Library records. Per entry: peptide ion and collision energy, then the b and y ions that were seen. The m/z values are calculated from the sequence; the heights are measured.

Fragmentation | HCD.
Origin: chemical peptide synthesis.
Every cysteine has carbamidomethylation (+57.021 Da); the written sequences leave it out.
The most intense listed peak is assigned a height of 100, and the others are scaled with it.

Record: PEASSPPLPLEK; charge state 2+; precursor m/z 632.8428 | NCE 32
147.113 19 y1
227.103 80 b2
276.155 13 y2
298.140 38 b3
385.172 9 b4
389.239 4 y3
397.245 6 y7(2+)
472.204 9 b5
486.292 77 y4
569.257 4 b6
599.376 2 y5
696.429 16 y6
779.393 14 b8
793.482 100 y7
876.446 2 b9
880.514 21 y8
967.546 25 y9
989.530 2 b10
1038.583 53 y10
1167.626 18 y11

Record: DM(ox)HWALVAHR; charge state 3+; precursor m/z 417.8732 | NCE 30
156.593 3 y2(2+)
175.119 47 y1
192.111 11 y3(2+)
241.645 12 y4(2+)
263.070 3 b2
312.178 28 y2
383.215 100 y3
400.129 7 b3
426.746 2 y7(2+)
482.283 65 y4
495.275 11 y8(2+)
568.793 4 y9(2+)
586.208 14 b4
595.367 18 y5
657.245 39 b5
666.405 10 y6
770.329 15 b6
852.484 4 y7

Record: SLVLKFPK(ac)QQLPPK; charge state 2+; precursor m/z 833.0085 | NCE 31
147.113 6 y1
201.123 40 b2
244.166 19 y2
300.192 71 b3
341.218 100 y3
413.276 15 b4
454.302 5 y4
489.293 5 y8(2+)
541.371 4 b5
562.827 5 y9(2+)
582.361 2 y5
606.361 4 b10(2+)
626.874 9 y10(2+)
683.416 6 y11(2+)
688.439 32 b6
710.420 2 y6
732.951 4 y12(2+)
880.525 2 y7
955.598 2 b8
977.578 68 y8
1083.656 2 b9
1124.646 65 y9
1211.715 6 b10
1252.741 26 y10
1324.799 17 b11
1365.825 10 y11
1464.894 2 y12

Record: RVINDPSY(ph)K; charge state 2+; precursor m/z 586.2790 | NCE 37
147.113 10 y1
256.177 2 b2
369.261 4 b3
390.142 25 y2
477.174 15 y3
483.304 8 b4
574.227 57 y4
598.331 100 b5
689.254 1 y5
695.383 2 b6
782.416 10 b7
916.381 1 y7
1025.445 2 b8

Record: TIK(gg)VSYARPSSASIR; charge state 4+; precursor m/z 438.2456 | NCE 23
175.119 2 y1
215.139 11 b2
223.640 1 y4(2+)
229.142 7 b3(2+)
278.676 4 b4(2+)
288.203 2 y2
322.192 4 b5(2+)
369.868 5 y10(3+)
375.235 11 y3
398.879 4 y11(3+)
431.902 2 y12(3+)
437.249 4 y8(2+)
446.272 3 y4
457.277 11 b3
472.767 43 y9(2+)
512.615 59 y13(3+)
550.309 6 y14(3+)
554.299 67 y10(2+)
556.345 4 b4
597.815 100 y11(2+)
643.377 2 b5
647.349 15 y12(2+)
652.852 4 b11(2+)
717.389 2 y7

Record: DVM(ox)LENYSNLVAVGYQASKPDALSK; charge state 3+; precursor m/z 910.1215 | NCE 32
147.113 10 y1
215.103 29 b2
234.145 18 y2
347.229 5 y3
362.138 100 b3
418.266 14 y4
475.222 14 b4
533.293 3 y5
604.265 6 b5
630.346 46 y6
632.830 8 y12(2+)
682.364 8 y13(2+)
717.883 9 y14(2+)
758.441 9 y7
767.417 5 y15(2+)
823.959 7 y16(2+)
845.473 15 y8
916.510 23 y9
924.497 12 y18(2+)
1006.028 4 y19(2+)
1044.568 12 y10
1063.050 4 y20(2+)
1082.446 2 b9
1127.571 5 y21(2+)
1207.632 9 y11
1264.653 42 y12
1363.722 17 y13
1434.759 28 y14
1533.827 11 y15

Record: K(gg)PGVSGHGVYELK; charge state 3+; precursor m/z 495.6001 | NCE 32
147.113 47 y1
260.197 64 y2
340.198 13 b2
389.204 13 b7(2+)
389.239 4 y3
397.219 4 b3
417.714 32 b8(2+)
423.229 14 y7(2+)
451.740 4 y8(2+)
467.249 24 b9(2+)
495.256 19 y9(2+)
544.790 6 y10(2+)
548.780 19 b10(2+)
552.303 20 y4
573.301 35 y11(2+)
583.320 5 b5
621.828 100 y12(2+)
640.341 13 b6
651.371 7 y5
669.844 2 b12(2+)
708.393 45 y6
777.400 3 b7
834.422 3 b8
845.452 7 y7
902.473 9 y8
933.490 4 b9
989.505 19 y9
1088.573 2 y10
1096.553 7 b10
1145.595 6 y11
1225.596 3 b11

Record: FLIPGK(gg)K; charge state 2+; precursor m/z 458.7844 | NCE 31
147.113 4 y1
261.160 49 b2
272.166 10 y4(2+)
328.708 3 y5(2+)
374.244 3 b3
389.251 7 y2
446.272 7 y3
543.325 100 y4
656.409 22 y5
769.493 2 y6

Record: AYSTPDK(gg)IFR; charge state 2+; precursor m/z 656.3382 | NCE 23
175.119 7 y1
235.108 30 b2
322.140 10 b3
322.187 8 y2
423.187 7 b4
435.271 4 y3
445.248 35 y6(2+)
495.772 18 y7(2+)
539.288 41 y8(2+)
620.820 12 y9(2+)
677.409 4 y4
792.436 4 y5
889.489 100 y6
990.537 23 y7
1077.569 54 y8

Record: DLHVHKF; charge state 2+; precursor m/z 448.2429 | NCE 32
166.086 32 y1
229.118 9 b2
294.181 64 y2
301.656 2 b5(2+)
334.187 99 y5(2+)
365.703 57 b6(2+)
366.177 100 b3
390.729 26 y6(2+)
431.240 58 y3
465.246 52 b4
530.309 32 y4
602.305 20 b5
667.367 36 y5
730.399 7 b6
780.452 1 y6

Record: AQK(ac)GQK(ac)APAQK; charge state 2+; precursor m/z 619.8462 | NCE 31
147.113 9 y1
200.103 27 b2
275.171 10 y2
346.208 6 y3
370.208 36 b3
406.735 1 y7(2+)
427.230 10 b4
443.261 100 y4
514.298 31 y5
520.298 29 y9(2+)
555.289 4 b5
584.328 4 y10(2+)
684.404 21 y6
725.394 6 b6
796.431 9 b7
812.462 8 y7
869.484 65 y8
893.484 3 b8
1039.589 40 y9

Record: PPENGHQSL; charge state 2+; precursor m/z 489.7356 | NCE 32
110.071 9 imm H
132.102 17 y1
195.113 4 b2
219.134 25 y2
316.643 18 b6(2+)
324.155 4 b3
347.193 5 y3
380.672 69 b7(2+)
424.188 45 b8(2+)
441.209 35 y8(2+)
484.251 4 y4
495.220 10 b5
632.279 100 b6
655.316 9 y6
760.337 8 b7
784.358 10 y7
881.411 48 y8